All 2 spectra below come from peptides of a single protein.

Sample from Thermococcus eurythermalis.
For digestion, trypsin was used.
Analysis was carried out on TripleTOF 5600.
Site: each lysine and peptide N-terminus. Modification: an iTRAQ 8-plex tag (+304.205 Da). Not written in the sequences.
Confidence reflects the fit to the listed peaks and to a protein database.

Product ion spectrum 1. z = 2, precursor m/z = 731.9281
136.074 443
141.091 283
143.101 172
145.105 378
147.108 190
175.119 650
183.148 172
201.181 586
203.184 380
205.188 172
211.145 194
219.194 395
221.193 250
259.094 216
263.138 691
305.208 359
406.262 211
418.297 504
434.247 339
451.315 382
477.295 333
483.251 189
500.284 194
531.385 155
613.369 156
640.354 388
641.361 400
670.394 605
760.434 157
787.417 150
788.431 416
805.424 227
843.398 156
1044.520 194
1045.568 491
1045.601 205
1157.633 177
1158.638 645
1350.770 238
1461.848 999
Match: ILFDGIPLDR (confidence 99%)
Interpreted peaks:
y1: 175.119
b1: 418.297
y4: 500.284
b2: 531.385
y5: 613.369
y6: 670.394
y9: 1045.568

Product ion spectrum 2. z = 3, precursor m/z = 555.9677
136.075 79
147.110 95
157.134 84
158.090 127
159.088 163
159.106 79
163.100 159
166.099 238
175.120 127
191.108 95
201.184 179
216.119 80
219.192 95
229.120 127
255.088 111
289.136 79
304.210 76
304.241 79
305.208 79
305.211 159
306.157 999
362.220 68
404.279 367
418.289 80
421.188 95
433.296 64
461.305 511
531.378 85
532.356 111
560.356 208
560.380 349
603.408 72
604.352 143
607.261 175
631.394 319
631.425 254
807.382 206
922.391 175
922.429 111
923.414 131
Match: VGVAIDSLWDMR (confidence 99%)
Interpreted peaks:
y1-NH3: 158.090
y1: 175.120
int(ID): 229.120
y2-NH3: 289.136
whole tag: 305.211
y2: 306.157
b1: 404.279
y3: 421.188
b2: 461.305
b3: 560.380
y4: 607.261
y6: 807.382
y7: 922.391

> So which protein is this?
Methylmalonyl-CoA mutase (TEU_11255, A0A097QWJ8).

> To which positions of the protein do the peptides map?
VGVAIDSLWDMR (141-152), ILFDGIPLDR (153-162).

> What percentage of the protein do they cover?
Coverage: 22 of 562 residues, 4%.